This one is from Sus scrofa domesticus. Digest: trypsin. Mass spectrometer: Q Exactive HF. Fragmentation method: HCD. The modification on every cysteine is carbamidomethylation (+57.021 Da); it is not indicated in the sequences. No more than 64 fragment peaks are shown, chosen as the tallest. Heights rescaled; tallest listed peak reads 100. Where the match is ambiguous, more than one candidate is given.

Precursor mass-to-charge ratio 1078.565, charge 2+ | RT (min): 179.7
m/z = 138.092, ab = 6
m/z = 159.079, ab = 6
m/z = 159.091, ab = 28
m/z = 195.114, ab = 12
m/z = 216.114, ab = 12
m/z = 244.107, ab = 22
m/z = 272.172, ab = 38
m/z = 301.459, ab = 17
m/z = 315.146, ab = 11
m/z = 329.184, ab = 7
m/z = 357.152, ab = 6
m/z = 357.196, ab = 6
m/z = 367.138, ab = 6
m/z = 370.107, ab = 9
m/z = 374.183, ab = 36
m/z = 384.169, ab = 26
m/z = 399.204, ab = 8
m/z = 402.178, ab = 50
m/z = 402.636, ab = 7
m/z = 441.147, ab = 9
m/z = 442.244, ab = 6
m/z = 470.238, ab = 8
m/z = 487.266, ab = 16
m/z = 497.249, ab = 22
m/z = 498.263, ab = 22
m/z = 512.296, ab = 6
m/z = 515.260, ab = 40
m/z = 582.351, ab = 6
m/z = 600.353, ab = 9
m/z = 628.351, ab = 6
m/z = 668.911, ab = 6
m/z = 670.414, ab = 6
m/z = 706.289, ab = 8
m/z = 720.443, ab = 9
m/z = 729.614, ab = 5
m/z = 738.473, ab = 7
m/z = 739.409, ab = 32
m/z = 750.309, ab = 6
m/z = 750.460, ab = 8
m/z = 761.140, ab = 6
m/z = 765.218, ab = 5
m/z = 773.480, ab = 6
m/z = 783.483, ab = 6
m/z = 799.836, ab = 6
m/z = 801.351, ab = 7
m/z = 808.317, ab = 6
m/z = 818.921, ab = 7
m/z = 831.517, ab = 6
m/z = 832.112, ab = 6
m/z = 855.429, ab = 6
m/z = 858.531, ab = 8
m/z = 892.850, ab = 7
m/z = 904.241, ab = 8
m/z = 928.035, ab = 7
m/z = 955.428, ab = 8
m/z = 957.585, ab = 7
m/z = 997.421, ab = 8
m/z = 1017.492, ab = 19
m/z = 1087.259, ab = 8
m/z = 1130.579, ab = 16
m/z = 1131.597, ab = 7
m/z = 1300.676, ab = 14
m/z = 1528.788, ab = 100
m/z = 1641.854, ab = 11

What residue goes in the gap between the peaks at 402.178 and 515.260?
The separation is 113.082, consistent with leucine or isoleucine (L/I) at residue mass 113.084.

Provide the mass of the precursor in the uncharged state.
From (m/z − 1.00728) × 2 we get 2155.115 Da.

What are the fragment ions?
* 272.172 = y2
* 498.263 = y4
* 739.409 = y6
* 1017.492 = y8
* 1130.579 = y9
* 1300.676 = y11
* 1528.788 = y13
* 1641.854 = y14
* 159.079 = b2
* 402.178 = b4
* 515.260 = b5
* 628.351 = b6
* 384.169 = b4-H2O
* 497.249 = b5-H2O
* 374.183 = a4
* 487.266 = a5
* 600.353 = a6
* 216.114 = internal GW-CO
* 244.107 = internal GW
* 315.146 = internal AGW
* 399.204 = internal IPMG
* 159.091 = immonium W

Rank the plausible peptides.
SAGWIIPMGLLYDQLPEPR
Confidence: 0.99

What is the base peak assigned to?
m/z 1528.788: y13, the last 13 residues (PMGLLYDQLPEPR), charge 1+.

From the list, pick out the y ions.
y2, y4, y6, y8, y9, y11, y13 and y14.

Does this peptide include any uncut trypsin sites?
Count: 0.

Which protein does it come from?
Serotransferrin (TF, P09571), residues 124 to 142 (other genes whose proteins hold it: 26).